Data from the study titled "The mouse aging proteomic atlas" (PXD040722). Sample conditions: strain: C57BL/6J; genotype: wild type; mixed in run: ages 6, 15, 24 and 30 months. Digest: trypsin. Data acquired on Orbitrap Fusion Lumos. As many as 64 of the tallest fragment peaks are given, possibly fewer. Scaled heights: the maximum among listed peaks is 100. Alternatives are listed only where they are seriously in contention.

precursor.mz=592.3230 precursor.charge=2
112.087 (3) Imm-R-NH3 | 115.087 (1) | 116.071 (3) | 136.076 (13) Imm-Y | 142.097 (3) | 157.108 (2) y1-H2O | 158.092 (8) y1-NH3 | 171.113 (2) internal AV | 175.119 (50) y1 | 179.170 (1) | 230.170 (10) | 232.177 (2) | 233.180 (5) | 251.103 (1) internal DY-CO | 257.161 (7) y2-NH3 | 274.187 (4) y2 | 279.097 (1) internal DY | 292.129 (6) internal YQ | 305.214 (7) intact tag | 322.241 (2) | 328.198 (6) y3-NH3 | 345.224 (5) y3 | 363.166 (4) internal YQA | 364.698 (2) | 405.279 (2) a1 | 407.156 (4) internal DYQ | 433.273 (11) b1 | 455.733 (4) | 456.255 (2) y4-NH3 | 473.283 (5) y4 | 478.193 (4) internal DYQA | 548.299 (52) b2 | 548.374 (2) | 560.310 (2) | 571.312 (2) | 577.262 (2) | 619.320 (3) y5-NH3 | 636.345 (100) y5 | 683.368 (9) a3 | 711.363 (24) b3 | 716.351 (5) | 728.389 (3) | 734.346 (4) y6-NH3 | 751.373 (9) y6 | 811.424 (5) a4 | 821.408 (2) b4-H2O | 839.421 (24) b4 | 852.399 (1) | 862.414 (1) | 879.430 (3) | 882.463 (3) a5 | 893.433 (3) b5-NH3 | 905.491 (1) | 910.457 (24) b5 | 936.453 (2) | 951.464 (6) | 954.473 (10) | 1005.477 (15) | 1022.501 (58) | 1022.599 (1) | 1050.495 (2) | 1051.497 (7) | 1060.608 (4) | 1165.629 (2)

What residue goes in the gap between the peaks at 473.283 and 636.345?
The two peaks differ by 163.062; this matches tyrosine (Y), residue mass 163.063.

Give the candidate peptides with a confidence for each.
- [TMTpro]-QDYQAVR (99%)

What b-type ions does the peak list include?
b1, b2, b3, b4 and b5.

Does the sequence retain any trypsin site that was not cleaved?
Count: 0.

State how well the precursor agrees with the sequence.
A theoretical m/z of 592.3232 puts the error at -0.3 ppm.